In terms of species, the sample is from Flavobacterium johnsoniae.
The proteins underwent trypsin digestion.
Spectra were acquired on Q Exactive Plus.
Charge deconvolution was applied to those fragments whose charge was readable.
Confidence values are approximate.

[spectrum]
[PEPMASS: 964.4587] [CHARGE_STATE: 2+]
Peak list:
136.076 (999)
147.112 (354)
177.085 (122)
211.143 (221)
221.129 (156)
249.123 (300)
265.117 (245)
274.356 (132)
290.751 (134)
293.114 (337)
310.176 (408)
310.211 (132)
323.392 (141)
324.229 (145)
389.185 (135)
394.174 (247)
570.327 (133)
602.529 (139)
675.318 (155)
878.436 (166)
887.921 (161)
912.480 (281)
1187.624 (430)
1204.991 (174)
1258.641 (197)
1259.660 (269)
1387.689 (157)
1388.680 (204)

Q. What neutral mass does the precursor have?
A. In daltons, 1926.903, from (m/z − 1.00728) × 2.

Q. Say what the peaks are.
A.
y_1: 147.112
y_2: 310.176
y_4: 570.327
y_7: 912.480
y_10: 1258.641
y_11: 1387.689
b_2: 249.123
b_3-H2O: 394.174
a_2: 221.129
int(TY): 265.117
int(YE): 293.114
Imm-Y: 136.076

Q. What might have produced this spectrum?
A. FTYEEAFQDLNFIYK (secure)

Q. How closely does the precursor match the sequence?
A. Since the calculated m/z is 964.4593, the error works out to -0.6 ppm.

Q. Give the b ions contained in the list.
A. b2.

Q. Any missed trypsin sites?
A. None were missed.